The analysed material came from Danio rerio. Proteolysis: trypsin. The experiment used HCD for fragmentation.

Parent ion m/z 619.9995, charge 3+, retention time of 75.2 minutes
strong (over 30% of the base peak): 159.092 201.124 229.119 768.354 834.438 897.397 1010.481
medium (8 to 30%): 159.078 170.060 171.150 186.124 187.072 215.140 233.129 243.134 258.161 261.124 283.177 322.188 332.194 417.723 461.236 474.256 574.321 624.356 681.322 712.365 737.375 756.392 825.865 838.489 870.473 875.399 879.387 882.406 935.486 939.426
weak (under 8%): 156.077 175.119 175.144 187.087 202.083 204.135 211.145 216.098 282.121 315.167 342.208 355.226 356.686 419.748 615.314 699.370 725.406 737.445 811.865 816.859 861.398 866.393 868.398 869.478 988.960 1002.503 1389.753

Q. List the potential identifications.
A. {"ADPGKPLMLTPYLEQGK": "near certain"}

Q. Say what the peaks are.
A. {"a2+": 159.078, "y2-H2O+": 186.124, "b2+": 187.072, "y2+": 204.135, "internal PGK": 283.177, "y3-NH3+": 315.167, "y3+": 332.194, "y7++": 417.723, "y4+": 461.236, "y5+": 574.321, "internal PGKPLM": 624.356, "y7+": 834.438, "y8+": 935.486, "y12+": 1389.753}

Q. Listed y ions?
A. y2, y3, y4, y5, y7, y8 and y12.